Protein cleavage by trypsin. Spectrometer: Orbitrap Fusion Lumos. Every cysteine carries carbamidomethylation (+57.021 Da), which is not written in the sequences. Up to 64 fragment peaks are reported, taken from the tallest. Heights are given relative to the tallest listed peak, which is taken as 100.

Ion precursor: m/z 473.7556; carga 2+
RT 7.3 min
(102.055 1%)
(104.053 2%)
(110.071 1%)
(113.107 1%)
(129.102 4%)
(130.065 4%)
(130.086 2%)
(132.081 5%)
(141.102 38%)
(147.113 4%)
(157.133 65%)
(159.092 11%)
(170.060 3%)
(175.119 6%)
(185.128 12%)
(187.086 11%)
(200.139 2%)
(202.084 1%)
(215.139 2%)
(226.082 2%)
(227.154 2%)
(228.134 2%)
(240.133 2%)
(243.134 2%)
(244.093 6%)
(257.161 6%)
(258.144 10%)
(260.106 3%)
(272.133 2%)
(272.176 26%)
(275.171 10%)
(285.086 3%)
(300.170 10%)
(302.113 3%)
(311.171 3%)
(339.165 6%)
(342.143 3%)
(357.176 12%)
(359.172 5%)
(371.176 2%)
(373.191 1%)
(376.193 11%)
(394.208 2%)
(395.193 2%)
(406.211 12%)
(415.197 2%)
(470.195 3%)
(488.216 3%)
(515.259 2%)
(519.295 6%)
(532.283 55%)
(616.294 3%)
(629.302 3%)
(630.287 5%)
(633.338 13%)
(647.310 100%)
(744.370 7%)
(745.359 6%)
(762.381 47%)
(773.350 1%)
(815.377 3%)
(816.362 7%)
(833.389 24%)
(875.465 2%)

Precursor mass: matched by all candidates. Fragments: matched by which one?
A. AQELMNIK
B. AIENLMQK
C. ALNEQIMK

B
Matching b and y ions: 2 for A, 8 for B and 5 for C.

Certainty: 99%
Fragment assignments: y1 147.113, y2 275.171, y3 406.211, y4 519.295, y5 633.338, y6 762.381, y7 875.465, b2 185.128, y1-H2O 129.102, y1-NH3 130.086, y2-H2O 257.161, y2-NH3 258.144, y6-H2O 744.370, y6-NH3 745.359, a2 157.133, IEN-H2O internal 339.165, IEN internal 357.176, NLM internal 359.172, LMQ internal 373.191, ENLM internal 488.216, imm E 102.055, imm M 104.053